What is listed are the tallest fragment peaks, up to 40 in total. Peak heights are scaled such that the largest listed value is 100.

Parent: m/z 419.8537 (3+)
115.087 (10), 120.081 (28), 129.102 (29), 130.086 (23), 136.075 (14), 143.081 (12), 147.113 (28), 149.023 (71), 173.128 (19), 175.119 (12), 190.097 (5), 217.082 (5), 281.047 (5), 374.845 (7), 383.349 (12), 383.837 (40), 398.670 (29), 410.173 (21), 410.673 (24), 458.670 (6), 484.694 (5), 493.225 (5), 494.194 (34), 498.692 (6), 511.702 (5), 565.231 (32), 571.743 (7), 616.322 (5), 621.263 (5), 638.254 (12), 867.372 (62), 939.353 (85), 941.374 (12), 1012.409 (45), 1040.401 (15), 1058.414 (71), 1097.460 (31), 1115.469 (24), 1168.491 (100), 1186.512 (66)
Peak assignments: 147.113: y1 +K, 1115.469: y9, 1186.512: y10 +A, 143.081: b2 +AA, 939.353: b8, 1040.401: b9 +T, 129.102: y1-H2O, 130.086: y1-NH3, 1097.460: y9-H2O, 1168.491: y10-H2O, 115.087: a2, 1012.409: a9, 120.081: Imm-F, 136.075: Imm-Y
Candidates:
* AAYFGIYDTAK plus a calcium ion in place of two protons (+37.947 Da), site not determined (90%)
Protein's organism: Homo sapiens; Measured neutral mass: 1256.539 Da

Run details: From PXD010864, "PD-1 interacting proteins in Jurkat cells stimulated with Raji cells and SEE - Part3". organism=Homo sapiens. Proteins were cut into peptides with trypsin. Data were collected on Orbitrap Fusion Lumos. Where isotope peaks gave a fragment's charge, it was converted to its singly charged m/z.